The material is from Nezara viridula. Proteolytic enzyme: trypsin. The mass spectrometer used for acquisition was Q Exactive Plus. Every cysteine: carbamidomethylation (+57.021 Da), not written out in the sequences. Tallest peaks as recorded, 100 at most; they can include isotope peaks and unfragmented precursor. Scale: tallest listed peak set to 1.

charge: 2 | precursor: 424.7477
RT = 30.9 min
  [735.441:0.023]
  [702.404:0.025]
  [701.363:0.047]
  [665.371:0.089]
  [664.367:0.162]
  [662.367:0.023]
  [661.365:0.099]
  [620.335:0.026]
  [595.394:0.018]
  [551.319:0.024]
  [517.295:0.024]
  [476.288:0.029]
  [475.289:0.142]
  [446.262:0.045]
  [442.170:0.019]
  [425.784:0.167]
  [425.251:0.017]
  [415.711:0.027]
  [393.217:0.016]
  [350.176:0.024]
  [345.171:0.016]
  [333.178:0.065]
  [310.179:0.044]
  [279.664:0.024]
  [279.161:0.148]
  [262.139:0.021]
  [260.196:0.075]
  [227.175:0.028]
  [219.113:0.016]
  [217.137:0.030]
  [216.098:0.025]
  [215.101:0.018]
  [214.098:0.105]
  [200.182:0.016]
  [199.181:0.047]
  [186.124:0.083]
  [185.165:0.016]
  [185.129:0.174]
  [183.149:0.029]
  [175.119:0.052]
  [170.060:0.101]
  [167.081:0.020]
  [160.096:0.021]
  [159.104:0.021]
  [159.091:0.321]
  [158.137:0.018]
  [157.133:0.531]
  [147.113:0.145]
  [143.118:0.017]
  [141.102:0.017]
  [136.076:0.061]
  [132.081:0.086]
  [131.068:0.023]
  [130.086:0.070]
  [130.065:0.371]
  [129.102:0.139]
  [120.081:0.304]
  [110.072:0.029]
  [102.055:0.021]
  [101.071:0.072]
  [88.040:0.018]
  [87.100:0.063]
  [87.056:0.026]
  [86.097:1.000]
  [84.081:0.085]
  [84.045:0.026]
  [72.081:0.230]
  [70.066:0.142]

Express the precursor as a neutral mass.
The neutral mass is 847.481 Da, from (m/z − 1.00728) × 2.

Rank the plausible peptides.
AIFALGEK [near certain]

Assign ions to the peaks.
mz,ion
147.11,y1
333.18,y3
446.26,y4
517.30,y5
664.37,y6
185.13,b2
129.10,y1-H2O
130.09,y1-NH3
157.13,a2
219.11,int(FA)
84.05,E-H2O immonium
84.08,K-NH3 immonium
86.10,L/I immonium
102.06,E immonium
120.08,F immonium
87.10,L/I immonium isotope
158.14,a2 isotope
665.37,y6 isotope